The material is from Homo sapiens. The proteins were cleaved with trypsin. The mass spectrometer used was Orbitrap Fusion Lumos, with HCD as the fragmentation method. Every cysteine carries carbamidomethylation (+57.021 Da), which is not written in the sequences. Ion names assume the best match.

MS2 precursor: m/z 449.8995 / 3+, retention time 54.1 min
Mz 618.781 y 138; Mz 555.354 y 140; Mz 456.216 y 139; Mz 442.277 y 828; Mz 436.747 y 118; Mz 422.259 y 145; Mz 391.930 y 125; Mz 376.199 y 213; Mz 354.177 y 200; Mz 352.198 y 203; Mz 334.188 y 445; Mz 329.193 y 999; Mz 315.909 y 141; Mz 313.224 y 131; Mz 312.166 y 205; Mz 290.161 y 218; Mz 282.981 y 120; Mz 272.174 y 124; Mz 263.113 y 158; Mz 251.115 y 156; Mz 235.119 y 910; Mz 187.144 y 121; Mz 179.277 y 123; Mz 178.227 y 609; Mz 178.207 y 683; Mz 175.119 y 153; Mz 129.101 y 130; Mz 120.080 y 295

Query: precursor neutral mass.
1346.677 Da, where the mass equals 3 times (m/z − 1.00728).

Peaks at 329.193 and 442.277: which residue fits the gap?
The match is leucine or isoleucine (L/I): gap 113.084, residue mass 113.084.

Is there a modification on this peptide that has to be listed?
Yes, it carries a diglycine remnant of ubiquitin on K2.

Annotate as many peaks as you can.
Imm-F (120.080); y1 (175.119); y2 (272.174); y3-NH3 (312.166); y3 (329.193); b2-H2O (354.177); y4 (442.277)

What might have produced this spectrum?
1. EK[GG]FCNLIGPR | almost certain

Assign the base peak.
mz=329.193; ion=y3; description=the last 3 residues (GPR), charge 1+

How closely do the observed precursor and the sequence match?
Computed m/z 449.8994, giving +0.1 ppm error.

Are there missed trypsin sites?
No, none.

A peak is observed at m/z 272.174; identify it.
You are looking at y2 at m/z 272.174, which corresponds to the last 2 residues (PR), charge 1+.